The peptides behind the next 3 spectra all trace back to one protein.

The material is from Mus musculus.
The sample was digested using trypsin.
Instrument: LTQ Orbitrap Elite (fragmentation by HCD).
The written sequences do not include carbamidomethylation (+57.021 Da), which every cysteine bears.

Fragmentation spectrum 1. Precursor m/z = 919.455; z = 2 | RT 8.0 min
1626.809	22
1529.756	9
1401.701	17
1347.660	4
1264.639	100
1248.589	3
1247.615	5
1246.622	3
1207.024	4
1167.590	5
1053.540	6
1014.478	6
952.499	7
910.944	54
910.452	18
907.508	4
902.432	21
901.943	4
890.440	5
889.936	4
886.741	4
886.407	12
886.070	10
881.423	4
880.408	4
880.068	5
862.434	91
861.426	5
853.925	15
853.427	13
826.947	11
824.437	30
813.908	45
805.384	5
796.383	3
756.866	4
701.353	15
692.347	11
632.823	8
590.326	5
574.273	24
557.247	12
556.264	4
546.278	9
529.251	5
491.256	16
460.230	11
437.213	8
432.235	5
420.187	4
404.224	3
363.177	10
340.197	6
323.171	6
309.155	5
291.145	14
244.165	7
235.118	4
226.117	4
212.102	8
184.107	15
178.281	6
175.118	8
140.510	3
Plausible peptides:
  NPPQHPNTQPHVSTQR (high, 99%)
Fragment matches: 1264.639 -> y11, 862.434 -> y15(2+), 910.944 -> precursor-17(2+), 813.908 -> y14(2+), 824.437 -> y7, 574.273 -> b5, 1626.809 -> y14, 910.452 -> precursor-18(2+), 1401.701 -> y12, 491.256 -> y4, 184.107 -> a2, 853.925 -> y15-17(2+), 701.353 -> y12(2+), 291.145 -> b3-18, 853.427 -> y15-18(2+), 557.247 -> b5-17, 886.407 -> b8, 460.230 -> int PPQH, 692.347 -> y12-18(2+), 363.177 -> int PQH, 1529.756 -> y13, 546.278 -> a5, 212.102 -> b2, 175.118 -> y1, 632.823 -> y11(2+), 437.213 -> b4, 952.499 -> y8, 1053.540 -> y9, 1014.478 -> b9, 323.171 -> int PPQ, 309.155 -> b3, 590.326 -> y5, 1247.615 -> y11-17, 1167.590 -> y10, 556.264 -> b10(2+), 1347.660 -> b12, 756.866 -> y13-17(2+), 226.117 -> int PQ, 420.187 -> b4-17, 235.118 -> int HP, 1246.622 -> y11-18, 1248.589 -> b11, 404.224 -> y3

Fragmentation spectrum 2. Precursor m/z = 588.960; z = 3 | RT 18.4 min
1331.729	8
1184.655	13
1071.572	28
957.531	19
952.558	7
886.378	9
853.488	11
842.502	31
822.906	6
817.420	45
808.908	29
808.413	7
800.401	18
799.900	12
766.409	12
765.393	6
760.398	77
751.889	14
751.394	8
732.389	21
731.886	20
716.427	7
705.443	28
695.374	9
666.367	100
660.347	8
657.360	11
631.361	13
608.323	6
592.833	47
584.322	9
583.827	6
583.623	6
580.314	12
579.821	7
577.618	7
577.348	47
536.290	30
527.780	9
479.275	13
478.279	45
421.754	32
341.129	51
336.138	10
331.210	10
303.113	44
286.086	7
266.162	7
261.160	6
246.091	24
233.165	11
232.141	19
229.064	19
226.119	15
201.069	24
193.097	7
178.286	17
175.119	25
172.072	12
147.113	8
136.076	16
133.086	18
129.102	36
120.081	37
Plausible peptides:
  MNGMFLNDHKVFVGR (high, 99%)
Fragment matches: 666.367 -> y11(2+), 760.398 -> y13(2+), 592.833 -> y10(2+), 577.348 -> y5, 817.420 -> y14(2+), 478.279 -> y4, 303.113 -> b3, 120.081 -> F immonium, 421.754 -> y7(2+), 842.502 -> y7, 536.290 -> y9(2+), 808.908 -> y14-17(2+), 1071.572 -> y9, 705.443 -> y6, 175.119 -> y1, 246.091 -> b2, 732.389 -> y12(2+) isotope, 731.886 -> y12(2+), 232.141 -> y2, 957.531 -> y8, 229.064 -> b2-17, 751.889 -> y13-17(2+), 1184.655 -> y10, 172.072 -> int NG, 657.360 -> y11-18(2+), 233.165 -> int FL-28, 336.138 -> int GMF, 331.210 -> y3, 527.780 -> y9-17(2+), 584.322 -> y10-17(2+), 1331.729 -> y11, 751.394 -> y13-18(2+), 266.162 -> int HK, 808.413 -> y14-18(2+), 286.086 -> b3-17, 583.827 -> y10-18(2+), 261.160 -> int FL

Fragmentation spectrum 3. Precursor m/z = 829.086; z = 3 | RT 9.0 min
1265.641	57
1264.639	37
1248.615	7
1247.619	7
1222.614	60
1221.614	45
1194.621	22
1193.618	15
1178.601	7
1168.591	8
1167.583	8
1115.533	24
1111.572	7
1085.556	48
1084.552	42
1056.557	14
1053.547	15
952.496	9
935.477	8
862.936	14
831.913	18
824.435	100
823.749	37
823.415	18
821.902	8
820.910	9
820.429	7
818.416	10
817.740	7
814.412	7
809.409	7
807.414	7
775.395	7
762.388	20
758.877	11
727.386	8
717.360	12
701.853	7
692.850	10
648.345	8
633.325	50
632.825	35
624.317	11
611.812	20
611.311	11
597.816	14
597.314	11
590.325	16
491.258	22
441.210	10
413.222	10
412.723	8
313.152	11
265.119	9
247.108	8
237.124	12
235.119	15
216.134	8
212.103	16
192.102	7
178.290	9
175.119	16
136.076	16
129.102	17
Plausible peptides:
  YTAGVRNPPQHPNTQPHVSTQR (high, 99%)
Fragment matches: 824.435 -> y7, 1222.614 -> b11 isotope, 633.325 -> y11(2+) isotope, 1085.556 -> b10 isotope, 1221.614 -> b11, 1084.552 -> b10, 823.749 -> precursor-17(3+) isotope, 1264.639 -> y11, 632.825 -> y11(2+), 1194.621 -> a11 isotope, 491.258 -> y4, 762.388 -> b7, 823.415 -> precursor-17(3+), 212.103 -> int NP, 136.076 -> Y immonium, 175.119 -> y1, 590.325 -> y5, 235.119 -> int HP, 1053.547 -> y9, 1193.618 -> a11, 1056.557 -> a10, 237.124 -> a2, 611.311 -> b11(2+), 313.152 -> int PNT, 441.210 -> int PNTQ, 265.119 -> b2, 952.496 -> y8, 648.345 -> b6, 727.386 -> y6, 1168.591 -> y10 isotope, 412.723 -> y7(2+), 1167.583 -> y10, 247.108 -> b2-18, 935.477 -> y8-17, 1248.615 -> y11-17 isotope, 807.414 -> y7-17, 1247.619 -> y11-17

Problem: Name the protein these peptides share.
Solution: Polyadenylate-binding protein (Pabpc6, Q9D4E6).

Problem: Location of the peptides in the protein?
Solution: MNGMFLNDHKVFVGR (158-172), YTAGVRNPPQHPNTQPHVSTQR (520-541), NPPQHPNTQPHVSTQR (526-541).

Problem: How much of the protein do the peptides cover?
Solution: Coverage 6% (37/643 residues).